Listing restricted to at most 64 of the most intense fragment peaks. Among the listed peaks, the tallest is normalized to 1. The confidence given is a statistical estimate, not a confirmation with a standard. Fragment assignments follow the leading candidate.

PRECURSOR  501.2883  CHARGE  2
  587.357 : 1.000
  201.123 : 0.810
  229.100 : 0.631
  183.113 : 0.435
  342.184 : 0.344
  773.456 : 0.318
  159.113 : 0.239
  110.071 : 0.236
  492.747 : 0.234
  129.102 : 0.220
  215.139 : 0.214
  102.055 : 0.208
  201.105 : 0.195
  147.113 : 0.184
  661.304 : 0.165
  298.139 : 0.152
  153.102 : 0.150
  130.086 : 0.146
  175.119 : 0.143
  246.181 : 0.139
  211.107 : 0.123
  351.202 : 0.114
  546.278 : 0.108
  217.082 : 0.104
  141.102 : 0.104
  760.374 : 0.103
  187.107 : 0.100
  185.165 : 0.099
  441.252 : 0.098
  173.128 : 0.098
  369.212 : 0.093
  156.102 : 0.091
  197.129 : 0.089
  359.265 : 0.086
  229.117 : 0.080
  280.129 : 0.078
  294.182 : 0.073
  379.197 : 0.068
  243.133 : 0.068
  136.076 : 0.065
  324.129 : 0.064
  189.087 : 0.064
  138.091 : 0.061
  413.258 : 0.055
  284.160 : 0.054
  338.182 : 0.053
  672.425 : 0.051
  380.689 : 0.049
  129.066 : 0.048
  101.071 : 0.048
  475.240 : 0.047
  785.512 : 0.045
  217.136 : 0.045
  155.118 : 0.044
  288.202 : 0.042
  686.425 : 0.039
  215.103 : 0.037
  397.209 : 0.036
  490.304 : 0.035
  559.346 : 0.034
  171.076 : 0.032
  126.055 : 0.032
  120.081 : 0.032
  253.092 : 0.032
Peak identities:
* 147.113 = y1 +K
* 246.181 = y2 +V
* 359.265 = y3 +I
* 490.304 = y4 +M
* 587.357 = y5 +P
* 294.182 = y5++
* 686.425 = y6 +V
* 773.456 = y7 +S
* 229.117 = b2 +EV
* 129.102 = y1-H2O
* 130.086 = y1-NH3
* 211.107 = b2-H2O
* 298.139 = b3-H2O
* 397.209 = b4-H2O
* 102.055 = a1
* 201.123 = a2
* 284.160 = internal SVP
* 342.184 = internal PMI
* 441.252 = internal VPMI
Likeliest peptide: EVSVPMIVK (prob. 99%)
Modifications: none; Molecular formula: C45H80N10O13S; Calculated mass: 1000.5627 Da; Precursor error: -0.7 ppm; Share of listed intensity explained: 46%; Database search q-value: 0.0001; Protein match: D-lactate dehydratase (Bm1804, A0A0H5S602); Location: 212-220; Precursor neutral mass: 1000.562 Da; Order not fixed by the main ion series: E1-V2

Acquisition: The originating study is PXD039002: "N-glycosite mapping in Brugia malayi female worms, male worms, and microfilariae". This sample is of Brugia malayi origin. Conditions of this sample: material: whole worms; time: adult male; treatment: PNGase F deglycosylation in 18O water; extract: total tryptic peptides (no enrichment). The enzyme used for digestion was trypsin. The mass spectrometer was Q Exactive.